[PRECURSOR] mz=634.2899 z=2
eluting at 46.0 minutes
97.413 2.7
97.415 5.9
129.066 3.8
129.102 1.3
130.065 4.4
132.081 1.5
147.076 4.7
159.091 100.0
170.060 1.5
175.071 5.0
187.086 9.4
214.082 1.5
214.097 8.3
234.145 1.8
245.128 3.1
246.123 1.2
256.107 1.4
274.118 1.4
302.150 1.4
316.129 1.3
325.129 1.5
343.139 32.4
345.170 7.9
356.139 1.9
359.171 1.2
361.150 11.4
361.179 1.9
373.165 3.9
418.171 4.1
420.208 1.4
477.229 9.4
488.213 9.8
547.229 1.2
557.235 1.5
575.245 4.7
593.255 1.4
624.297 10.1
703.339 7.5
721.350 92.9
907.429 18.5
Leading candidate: SSWWPFGGESK [firm]
Mods: none
Molecular formula: C60H78N14O17
Monoisotopic mass: 1266.5669 Da
Intensity explained: 87%
Fragment matches:
y2: 234.15
y4: 420.21
y5: 477.23
y6: 624.30
y7: 721.35
y7++: 361.18
y8: 907.43
b2: 175.07
b3: 361.15
b4: 547.23
y1-H2O: 129.10
y7-H2O: 703.34
b3-H2O: 343.14
a2: 147.08
int PF: 245.13
int SW-CO: 246.12
int SW-H2O: 256.11
int SW: 274.12
int PFG: 302.15
int WW-CO: 345.17
int PFGG: 359.17
int WW: 373.17
int PFGGE: 488.21
int PFGGES: 575.25
imm W: 159.09

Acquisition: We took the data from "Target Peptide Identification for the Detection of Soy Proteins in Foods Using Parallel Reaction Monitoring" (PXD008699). Sample source (organism): Glycine max. Sample details: material: seed (soy ingredient); extract: Tris-HCl urea DTT PVPP buffer, tryptic digest. The enzyme used for digestion was trypsin. The instrument in this experiment was Q Exactive; ions were fragmented by HCD.